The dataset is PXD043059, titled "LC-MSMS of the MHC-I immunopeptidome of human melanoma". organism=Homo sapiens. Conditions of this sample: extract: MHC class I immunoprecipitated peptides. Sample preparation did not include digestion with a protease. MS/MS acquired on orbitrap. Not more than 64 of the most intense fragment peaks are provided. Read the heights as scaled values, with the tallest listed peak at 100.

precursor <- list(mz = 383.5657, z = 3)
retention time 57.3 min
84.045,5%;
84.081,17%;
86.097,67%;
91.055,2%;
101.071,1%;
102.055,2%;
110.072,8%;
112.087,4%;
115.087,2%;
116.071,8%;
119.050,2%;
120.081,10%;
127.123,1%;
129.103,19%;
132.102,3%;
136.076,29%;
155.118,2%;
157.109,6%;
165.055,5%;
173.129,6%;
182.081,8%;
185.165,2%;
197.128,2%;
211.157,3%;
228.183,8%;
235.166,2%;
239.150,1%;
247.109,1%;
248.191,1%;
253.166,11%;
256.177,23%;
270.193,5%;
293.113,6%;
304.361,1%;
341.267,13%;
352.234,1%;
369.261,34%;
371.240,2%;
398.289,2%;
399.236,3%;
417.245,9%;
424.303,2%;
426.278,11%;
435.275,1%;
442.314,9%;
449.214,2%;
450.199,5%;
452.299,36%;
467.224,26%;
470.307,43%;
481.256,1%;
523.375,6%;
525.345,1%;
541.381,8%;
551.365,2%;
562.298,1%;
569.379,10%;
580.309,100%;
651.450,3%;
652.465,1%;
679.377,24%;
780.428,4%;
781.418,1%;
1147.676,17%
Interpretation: RVLTVLREY
Confidence in the match: very strong
Modified residues: none | Molecular formula: C52H89N15O14 | Theoretical neutral mass: 1147.6713 Da | Precursor error: +3.4 ppm | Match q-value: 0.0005 | Protein match: Ubiquitin carboxyl-terminal hydrolase 9X (USP9X, Q93008) | Organism: Homo sapiens
Fragment matches: y1 (182.081) | y3 (467.224) | y4 (580.309) | y5 (679.377) | y6 (780.428) | b2 (256.177) | b3 (369.261) | b4 (470.307) | b5 (569.379) | y2-H2O (293.113) | y3-H2O (449.214) | y3-NH3 (450.199) | y4-H2O (562.298) | b2-NH3 (239.150) | b3-NH3 (352.234) | b4-H2O (452.299) | b5-H2O (551.365) | a2 (228.183) | a3 (341.267) | a4 (442.314) | a5 (541.381) | LR internal (270.193) | LRE internal (399.236) | Imm-E-H2O (84.045) | Imm-L/I (86.097) | Imm-E (102.055) | Imm-R-NH3 (112.087) | Imm-Y (136.076)